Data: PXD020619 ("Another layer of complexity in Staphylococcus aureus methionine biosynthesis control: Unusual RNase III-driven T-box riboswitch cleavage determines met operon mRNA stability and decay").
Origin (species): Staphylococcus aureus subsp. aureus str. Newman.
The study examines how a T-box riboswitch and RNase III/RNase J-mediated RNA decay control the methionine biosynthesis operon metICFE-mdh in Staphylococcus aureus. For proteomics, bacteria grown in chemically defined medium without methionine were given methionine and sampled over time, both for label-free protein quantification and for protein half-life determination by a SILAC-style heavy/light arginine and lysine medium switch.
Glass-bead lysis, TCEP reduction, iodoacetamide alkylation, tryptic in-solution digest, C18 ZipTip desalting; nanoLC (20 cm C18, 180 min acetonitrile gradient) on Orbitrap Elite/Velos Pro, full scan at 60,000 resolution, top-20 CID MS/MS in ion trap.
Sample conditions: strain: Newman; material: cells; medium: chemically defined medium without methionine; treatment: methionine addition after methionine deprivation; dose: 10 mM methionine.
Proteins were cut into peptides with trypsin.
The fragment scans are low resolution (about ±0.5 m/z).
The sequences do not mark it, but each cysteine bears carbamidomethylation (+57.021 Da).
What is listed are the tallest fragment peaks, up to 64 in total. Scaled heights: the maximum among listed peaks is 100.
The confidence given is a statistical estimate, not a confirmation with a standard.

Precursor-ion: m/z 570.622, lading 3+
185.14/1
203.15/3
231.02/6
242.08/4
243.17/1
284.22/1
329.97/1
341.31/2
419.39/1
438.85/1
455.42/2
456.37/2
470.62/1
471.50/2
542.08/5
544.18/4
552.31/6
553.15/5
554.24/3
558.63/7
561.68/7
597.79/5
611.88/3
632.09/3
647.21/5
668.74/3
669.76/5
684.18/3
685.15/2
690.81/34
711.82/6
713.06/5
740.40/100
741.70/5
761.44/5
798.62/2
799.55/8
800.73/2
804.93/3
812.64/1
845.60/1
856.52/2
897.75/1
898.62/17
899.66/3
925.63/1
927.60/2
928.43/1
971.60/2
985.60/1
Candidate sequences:
1. TEVSVDAYETFFK[Label:13C(6)15N(2)]R[Label:13C(6)15N(4)], probability 0.99
Elemental formula: C65[13C]12H114N12[15N]6O25
Monoisotopic mass: 1708.8427 Da
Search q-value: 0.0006
Protein match: 3-hydroxy-3-methylglutaryl coenzyme A synthase (mvaS, A0A0H3KAI2)
Position in protein: 339-352
Species: Staphylococcus aureus
Order not shown by the fragments: S4-V5, D6-R14
Peak identities:
y12^2	740.40
y11^2	690.81
b2	231.02
y9^2	597.79
a2	203.15
y13^2	804.93